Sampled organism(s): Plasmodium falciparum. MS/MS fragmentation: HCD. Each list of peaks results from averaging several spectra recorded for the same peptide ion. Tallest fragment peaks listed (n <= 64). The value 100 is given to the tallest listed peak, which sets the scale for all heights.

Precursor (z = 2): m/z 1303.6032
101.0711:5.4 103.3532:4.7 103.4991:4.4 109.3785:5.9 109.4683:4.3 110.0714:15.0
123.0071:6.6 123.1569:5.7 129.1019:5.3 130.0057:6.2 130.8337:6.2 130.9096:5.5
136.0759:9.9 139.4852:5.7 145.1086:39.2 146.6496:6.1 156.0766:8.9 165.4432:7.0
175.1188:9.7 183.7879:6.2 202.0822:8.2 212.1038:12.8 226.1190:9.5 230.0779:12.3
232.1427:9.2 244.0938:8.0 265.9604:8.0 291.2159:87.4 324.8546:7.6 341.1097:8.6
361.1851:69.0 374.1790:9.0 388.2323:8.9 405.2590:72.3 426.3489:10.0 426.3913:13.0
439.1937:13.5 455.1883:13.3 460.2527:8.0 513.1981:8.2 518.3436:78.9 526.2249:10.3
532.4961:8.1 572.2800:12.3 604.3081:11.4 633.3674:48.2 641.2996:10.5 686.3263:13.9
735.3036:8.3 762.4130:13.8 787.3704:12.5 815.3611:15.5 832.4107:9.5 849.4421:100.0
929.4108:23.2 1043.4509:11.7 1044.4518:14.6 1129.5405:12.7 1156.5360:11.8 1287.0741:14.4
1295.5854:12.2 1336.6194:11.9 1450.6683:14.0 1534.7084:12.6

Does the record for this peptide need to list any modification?
Yes. Mods: an iTRAQ 4-plex tag on the N-terminus, carbamidomethylation on C11 and an iTRAQ 4-plex tag on K20.

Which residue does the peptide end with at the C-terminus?
K = lysine.

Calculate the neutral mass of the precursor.
Using (m/z − 1.00728) × 2, the mass is 2605.192 Da.

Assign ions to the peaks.
291.22  y1 +K[+144.1021]
405.26  y2 +N
518.34  y3 +L
633.37  y4 +D
762.41  y5 +E
849.44  y6 +S
1336.62  y10
1450.67  y11 +N
232.14  b1 +[+144.1021]-S
361.19  b2 +E
572.28  b4 +PN
686.33  b5 +N
815.36  b6 +E
929.41  b7 +N
1043.45  b8 +N
1156.54  b9 +L
388.23  y2-NH3
832.41  y6-NH3
787.37  a6
212.10  int(PN)
244.09  int(NE)
455.19  int(EPNN)
145.11  intact tag
1044.45  b8 isotope

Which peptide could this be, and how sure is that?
{"[+144.1021]-SEPNNENNLNC[+57.0215]NNVSEDLNK[+144.1021]": 0.99}

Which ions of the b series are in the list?
b1, b2, b4, b5, b6, b7, b8 and b9.

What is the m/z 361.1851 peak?
The peak at m/z 361.1851 is b2: the first 2 residues (SE), charge 1+.

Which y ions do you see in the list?
y1, y2, y3, y4, y5, y6, y10 and y11.